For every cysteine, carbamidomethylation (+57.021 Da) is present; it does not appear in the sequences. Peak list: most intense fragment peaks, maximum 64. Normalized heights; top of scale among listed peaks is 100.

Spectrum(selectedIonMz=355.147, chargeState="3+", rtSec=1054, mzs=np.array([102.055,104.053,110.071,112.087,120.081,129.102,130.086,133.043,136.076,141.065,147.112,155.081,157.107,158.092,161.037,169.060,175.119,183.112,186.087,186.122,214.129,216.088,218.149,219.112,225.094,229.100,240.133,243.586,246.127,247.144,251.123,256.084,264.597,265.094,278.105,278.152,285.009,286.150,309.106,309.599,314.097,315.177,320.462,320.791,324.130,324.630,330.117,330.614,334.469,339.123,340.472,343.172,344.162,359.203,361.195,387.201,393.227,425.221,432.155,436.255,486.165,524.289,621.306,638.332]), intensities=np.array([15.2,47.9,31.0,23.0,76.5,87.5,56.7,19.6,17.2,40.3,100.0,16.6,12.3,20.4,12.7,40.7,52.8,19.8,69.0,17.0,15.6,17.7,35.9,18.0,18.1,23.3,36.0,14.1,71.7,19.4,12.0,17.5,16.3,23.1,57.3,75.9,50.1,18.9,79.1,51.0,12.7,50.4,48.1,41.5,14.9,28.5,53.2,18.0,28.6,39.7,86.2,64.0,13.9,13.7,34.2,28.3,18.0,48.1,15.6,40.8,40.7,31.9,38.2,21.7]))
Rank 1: none found

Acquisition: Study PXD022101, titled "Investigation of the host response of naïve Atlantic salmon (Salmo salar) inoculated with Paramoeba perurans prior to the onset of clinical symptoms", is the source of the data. Sampled organism(s): Salmo salar. Recorded for this sample: material: blood serum. Proteins were digested with trypsin. Instrument: Q Exactive; fragmentation: HCD.